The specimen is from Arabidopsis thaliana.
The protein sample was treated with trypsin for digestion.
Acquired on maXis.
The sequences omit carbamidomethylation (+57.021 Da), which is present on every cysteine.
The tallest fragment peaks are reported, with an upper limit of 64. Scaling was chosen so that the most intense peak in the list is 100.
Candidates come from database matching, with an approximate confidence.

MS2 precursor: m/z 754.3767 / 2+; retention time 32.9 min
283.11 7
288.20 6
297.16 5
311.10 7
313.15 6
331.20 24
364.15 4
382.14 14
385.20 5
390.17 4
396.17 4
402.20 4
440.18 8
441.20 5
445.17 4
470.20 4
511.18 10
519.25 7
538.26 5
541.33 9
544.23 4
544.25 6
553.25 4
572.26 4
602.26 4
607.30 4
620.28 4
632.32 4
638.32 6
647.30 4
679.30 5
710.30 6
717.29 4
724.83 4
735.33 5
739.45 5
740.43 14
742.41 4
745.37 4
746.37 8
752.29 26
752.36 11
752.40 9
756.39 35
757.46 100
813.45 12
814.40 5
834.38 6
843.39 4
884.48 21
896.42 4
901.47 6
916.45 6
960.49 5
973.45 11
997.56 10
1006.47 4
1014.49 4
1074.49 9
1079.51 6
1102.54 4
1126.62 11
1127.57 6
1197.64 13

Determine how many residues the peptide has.
Residues: 14.

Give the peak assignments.
y3 = 331.20, y5 = 541.33, y7 = 742.41, y8 = 813.45, y9 = 884.48, y10 = 997.56, y11 = 1126.62, y12 = 1197.64, b2 = 311.10, b3 = 382.14, b4 = 511.18, a2 = 283.11, p-H2O^2 = 745.37, internal YAE = 364.15

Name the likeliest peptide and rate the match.
  M[+15.9949]YAEIAASNPIPSK | confident

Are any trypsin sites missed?
No.

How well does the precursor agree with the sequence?
m/z calculated: 754.3767. Resulting error: 0.0 ppm.

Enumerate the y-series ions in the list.
y3, y5, y7, y8, y9, y10, y11 and y12.

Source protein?
Long chain acyl-CoA synthetase 7, peroxisomal (LACS7, Q8LKS5), residues 686 to 699; number of other genes with the same peptide: 3.